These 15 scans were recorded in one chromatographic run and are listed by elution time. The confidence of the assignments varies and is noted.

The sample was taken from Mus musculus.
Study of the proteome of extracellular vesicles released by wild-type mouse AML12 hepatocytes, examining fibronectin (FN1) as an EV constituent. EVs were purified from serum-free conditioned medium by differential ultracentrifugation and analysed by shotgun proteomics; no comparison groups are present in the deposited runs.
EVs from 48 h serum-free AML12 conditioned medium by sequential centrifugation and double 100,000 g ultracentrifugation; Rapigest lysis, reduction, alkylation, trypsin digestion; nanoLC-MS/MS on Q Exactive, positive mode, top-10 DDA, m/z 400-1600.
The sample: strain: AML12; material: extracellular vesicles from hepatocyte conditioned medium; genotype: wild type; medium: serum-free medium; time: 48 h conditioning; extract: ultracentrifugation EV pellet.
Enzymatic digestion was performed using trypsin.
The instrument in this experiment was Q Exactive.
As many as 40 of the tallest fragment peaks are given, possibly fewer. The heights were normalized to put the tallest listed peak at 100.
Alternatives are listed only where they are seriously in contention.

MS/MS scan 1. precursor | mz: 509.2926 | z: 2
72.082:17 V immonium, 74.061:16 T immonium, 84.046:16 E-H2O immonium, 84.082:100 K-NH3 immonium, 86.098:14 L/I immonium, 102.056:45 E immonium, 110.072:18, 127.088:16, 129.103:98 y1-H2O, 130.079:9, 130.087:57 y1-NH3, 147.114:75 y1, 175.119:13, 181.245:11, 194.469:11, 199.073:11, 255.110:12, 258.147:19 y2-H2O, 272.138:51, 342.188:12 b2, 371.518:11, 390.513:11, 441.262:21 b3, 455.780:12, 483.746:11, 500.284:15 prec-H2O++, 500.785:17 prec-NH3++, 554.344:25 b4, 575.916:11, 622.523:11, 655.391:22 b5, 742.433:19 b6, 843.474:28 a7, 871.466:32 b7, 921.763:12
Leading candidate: (cam)-RQVLTSEK, probability 0.60

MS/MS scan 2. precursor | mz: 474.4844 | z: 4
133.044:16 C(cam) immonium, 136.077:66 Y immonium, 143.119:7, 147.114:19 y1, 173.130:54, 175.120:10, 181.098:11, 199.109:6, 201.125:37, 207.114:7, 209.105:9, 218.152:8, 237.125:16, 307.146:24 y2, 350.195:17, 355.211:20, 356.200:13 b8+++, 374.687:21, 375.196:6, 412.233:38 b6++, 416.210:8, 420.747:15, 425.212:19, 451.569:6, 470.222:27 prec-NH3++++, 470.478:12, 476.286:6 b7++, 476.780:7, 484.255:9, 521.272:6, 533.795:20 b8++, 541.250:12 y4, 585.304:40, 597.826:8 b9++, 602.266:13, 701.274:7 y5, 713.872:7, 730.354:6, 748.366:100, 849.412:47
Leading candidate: (cam)-RRPQLDKDQC(cam)AYC(cam)K, probability 0.55 or RRPQLD(cam)KDQC(cam)AYC(cam)K, probability 0.05
The doubt is over which residue is modified.

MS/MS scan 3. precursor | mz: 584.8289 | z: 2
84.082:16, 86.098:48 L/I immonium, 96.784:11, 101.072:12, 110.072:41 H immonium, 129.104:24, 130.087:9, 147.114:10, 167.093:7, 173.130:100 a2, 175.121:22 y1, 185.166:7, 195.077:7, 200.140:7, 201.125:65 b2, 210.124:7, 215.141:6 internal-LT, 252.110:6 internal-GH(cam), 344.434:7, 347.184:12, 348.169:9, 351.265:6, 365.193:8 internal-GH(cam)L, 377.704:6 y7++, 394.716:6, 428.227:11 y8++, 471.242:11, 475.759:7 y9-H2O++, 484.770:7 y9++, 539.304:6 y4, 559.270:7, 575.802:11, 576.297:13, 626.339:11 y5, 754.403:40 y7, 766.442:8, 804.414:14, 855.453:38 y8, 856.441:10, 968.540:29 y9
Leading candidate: TVLTGASGH(cam)LR, probability 0.70

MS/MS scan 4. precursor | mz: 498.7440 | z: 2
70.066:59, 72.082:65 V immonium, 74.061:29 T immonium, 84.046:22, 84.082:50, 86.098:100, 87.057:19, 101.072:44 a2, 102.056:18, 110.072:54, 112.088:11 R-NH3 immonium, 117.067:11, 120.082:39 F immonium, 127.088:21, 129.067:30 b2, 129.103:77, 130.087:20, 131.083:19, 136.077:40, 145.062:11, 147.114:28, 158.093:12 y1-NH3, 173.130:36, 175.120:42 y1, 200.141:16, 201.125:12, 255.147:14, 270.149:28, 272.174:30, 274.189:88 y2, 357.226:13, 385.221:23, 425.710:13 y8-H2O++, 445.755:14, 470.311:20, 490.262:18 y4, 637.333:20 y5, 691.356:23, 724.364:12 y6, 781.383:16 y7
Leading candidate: AGSGSFTDVR, probability 0.99
Precursor error: +6.2 ppm
Share of listed intensity explained: 36%
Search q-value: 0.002
Cleavage: one end was not made by the enzyme

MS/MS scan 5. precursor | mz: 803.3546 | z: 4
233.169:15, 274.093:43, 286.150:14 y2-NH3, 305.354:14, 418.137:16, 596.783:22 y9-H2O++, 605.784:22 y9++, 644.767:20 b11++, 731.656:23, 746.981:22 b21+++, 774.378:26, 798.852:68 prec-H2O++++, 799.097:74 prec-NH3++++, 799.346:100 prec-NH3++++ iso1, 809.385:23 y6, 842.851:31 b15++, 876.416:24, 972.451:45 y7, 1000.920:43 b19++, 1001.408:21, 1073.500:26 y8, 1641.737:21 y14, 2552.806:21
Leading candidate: C(cam)DN(deam)C(cam)RRPGAAEPSPDGTTGHTYNQYTQR, probability 0.80

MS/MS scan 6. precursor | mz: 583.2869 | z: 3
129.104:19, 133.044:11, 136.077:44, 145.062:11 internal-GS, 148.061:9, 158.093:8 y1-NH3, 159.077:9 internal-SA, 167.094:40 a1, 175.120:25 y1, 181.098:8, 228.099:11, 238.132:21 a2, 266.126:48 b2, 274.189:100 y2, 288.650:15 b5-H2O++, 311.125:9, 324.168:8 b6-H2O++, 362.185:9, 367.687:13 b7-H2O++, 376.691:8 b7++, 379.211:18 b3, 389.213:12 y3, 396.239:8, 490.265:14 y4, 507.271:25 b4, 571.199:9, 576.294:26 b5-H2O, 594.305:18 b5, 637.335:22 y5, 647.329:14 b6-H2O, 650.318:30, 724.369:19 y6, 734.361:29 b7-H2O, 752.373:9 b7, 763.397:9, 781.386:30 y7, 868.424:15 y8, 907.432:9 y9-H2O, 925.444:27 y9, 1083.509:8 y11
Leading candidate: (cam)-HALQSASAGSGSFTDVR, probability 0.55 or H(cam)ALQSASAGSGSFTDVR, probability 0.15
The doubt is over which residue is modified.

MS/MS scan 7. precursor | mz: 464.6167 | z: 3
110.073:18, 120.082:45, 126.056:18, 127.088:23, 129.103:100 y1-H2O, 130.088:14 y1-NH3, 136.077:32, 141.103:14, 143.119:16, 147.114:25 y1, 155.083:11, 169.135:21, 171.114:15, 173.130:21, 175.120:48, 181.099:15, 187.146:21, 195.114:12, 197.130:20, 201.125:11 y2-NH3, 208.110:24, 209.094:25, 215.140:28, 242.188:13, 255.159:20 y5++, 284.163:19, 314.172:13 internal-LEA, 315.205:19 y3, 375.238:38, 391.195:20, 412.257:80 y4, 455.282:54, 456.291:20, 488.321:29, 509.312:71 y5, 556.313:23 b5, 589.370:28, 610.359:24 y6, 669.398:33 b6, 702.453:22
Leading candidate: (cam)-GKLEAIITPPPAK, probability 0.30 or GK(cam)LEAIITPPPAK, probability 0.25 or GKLE(cam)AIITPPPAK, probability 0.10
The doubt is over which residue is modified.

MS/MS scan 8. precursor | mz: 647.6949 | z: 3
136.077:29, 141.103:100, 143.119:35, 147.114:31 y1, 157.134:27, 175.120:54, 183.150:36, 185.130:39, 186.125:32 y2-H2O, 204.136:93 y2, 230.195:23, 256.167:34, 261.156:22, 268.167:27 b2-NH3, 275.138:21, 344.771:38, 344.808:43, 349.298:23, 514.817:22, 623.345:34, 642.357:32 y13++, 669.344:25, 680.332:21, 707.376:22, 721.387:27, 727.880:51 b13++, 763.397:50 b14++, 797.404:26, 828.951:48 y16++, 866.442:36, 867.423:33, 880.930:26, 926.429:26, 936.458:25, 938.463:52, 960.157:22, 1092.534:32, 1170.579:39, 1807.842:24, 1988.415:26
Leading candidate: K(cam)VLMEGVRPSNADALVGK, probability 0.30 or (cam)-KVLMEGVRPSNADALVGK, probability 0.10
The doubt is over which residue is modified.

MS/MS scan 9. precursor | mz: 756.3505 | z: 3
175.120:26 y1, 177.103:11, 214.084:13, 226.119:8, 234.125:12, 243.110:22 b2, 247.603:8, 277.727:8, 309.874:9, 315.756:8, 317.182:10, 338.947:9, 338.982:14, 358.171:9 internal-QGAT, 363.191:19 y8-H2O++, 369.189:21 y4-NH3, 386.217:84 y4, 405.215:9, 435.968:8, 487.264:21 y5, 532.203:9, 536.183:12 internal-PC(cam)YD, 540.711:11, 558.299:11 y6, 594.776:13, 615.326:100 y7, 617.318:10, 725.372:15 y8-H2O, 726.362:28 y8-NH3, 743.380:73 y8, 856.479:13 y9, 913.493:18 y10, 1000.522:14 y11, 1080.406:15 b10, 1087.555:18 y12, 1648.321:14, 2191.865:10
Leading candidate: NQGPC(cam)YDSSAVSSGIQGATPGGR as its M+1 isotope, probability 0.99
Share of listed intensity explained: 73%
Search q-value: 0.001

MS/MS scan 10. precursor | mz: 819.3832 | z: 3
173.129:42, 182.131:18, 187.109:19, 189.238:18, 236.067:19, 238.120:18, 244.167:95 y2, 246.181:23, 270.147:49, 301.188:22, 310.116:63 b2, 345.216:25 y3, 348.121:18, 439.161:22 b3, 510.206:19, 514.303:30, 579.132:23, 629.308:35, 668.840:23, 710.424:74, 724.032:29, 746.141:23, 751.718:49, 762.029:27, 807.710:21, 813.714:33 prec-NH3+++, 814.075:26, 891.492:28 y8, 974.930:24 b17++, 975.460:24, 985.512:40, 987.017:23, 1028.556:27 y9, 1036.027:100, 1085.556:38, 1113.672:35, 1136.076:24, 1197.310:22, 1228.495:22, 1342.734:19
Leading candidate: DH(cam)ENC(cam)ISGEDITHNGIVYTPK, probability 0.20 or (cam)-DHENC(cam)ISGEDITHNGIVYTPK, probability 0.15
The doubt is over which residue is modified.

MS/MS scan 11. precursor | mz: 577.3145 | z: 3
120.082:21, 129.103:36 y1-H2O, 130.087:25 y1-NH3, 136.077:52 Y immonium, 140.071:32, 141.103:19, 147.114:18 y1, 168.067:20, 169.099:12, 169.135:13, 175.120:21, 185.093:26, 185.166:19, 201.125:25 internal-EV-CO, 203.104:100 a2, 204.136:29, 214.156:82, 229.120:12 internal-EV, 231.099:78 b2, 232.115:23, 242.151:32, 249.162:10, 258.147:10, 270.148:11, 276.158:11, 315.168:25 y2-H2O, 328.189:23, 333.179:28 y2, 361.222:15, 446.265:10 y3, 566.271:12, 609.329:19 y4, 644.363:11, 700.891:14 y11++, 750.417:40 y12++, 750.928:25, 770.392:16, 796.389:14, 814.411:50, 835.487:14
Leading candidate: TEVNTNHVLIYIE(cam)K, probability 0.75

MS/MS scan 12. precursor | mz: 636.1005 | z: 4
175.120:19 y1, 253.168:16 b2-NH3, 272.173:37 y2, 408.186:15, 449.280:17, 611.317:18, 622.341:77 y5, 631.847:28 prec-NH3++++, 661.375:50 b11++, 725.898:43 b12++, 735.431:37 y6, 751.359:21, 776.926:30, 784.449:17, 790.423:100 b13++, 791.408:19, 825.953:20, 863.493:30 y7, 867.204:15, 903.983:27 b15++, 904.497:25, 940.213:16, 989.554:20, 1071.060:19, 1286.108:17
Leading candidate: LRPRPYLPNVDEEVQIGH(cam)VPR, probability 0.40

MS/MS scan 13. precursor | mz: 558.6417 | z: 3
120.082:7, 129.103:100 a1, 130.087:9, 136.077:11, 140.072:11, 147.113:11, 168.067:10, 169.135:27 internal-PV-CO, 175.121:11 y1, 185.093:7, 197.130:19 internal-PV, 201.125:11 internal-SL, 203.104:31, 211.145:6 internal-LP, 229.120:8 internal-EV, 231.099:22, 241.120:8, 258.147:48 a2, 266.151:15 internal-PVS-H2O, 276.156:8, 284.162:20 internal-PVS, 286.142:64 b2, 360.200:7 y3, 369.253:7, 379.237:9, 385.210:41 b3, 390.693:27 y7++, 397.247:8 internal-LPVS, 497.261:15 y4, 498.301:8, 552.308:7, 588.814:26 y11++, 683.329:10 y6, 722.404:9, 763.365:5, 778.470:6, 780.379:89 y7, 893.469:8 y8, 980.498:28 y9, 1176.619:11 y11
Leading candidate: (cam)-VEVLPVSLPGEHGQR, probability 0.60 or VE(cam)VLPVSLPGEHGQR, probability 0.10
The doubt is over which residue is modified.

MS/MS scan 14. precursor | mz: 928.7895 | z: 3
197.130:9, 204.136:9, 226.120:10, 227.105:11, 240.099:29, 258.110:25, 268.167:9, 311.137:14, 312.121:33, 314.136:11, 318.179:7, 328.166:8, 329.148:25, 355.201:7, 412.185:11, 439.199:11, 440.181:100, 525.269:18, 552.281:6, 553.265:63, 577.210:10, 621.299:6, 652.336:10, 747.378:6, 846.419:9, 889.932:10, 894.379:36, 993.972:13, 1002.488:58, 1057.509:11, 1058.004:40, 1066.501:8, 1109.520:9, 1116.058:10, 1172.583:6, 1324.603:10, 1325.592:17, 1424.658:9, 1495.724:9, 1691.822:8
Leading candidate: no peptide assigned

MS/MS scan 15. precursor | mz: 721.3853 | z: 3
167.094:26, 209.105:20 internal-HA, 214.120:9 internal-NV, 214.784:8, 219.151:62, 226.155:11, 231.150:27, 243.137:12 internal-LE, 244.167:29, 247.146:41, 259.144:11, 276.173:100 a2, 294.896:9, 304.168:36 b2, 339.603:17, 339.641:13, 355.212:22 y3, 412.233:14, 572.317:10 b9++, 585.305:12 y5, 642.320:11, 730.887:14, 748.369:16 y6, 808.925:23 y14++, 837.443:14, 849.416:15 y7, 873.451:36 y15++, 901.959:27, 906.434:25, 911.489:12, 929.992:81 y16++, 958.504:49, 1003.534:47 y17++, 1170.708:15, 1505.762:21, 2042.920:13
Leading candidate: (cam)-VFLENVIRDAVTYTEHAK, probability 0.55 or VFLENVIRD(cam)AVTYTEHAK, probability 0.15
The doubt is over which residue is modified.